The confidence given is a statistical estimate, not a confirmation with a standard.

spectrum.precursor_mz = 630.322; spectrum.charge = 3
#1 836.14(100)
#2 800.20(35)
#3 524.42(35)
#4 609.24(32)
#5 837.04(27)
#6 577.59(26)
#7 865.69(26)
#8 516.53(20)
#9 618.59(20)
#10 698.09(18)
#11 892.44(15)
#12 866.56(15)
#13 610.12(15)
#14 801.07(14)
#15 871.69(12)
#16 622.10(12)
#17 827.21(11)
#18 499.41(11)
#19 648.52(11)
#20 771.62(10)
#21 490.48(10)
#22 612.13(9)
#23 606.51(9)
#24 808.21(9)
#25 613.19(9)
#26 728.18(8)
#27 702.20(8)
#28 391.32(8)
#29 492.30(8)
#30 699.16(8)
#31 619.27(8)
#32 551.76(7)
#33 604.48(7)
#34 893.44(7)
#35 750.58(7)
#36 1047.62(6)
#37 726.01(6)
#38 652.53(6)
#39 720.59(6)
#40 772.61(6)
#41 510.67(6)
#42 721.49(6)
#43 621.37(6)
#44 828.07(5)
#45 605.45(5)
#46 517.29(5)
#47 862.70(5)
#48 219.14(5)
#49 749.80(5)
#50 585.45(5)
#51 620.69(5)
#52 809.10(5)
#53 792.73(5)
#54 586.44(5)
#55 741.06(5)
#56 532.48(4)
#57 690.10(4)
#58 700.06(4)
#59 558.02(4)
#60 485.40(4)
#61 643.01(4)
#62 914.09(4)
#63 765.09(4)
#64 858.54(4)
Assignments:
- y15 2+, 836.14
- y8, 892.44
- y16 2+, 871.69
- b9 2+, 499.41
- b9-H2O 2+, 490.48
- y13 2+, 728.18
- y3, 391.32
- y4, 492.30
- y8 M+1, 893.44
- y6, 720.59
- y9 2+, 510.67
- b2, 219.14
- b14 2+, 749.80
- b11 2+, 585.45
- b12 2+, 643.01
Hits:
1. FASELHALQGDDLTPFK	99%
Molecular formula: C86H129N21O27
Bond coverage: 9 of 16
From protein: B box-type domain-containing protein (A0A8W8K3J1)
Organism: Magallana gigas
Precursor neutral mass: 1887.944 Da

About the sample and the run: This one is from Magallana gigas. Recorded for this sample: material: gill mitochondria; extract: phosphoprotein-enriched mitochondrial proteins. For digestion, trypsin was used. Fragments were measured at unit resolution, so match them within 0.5 m/z.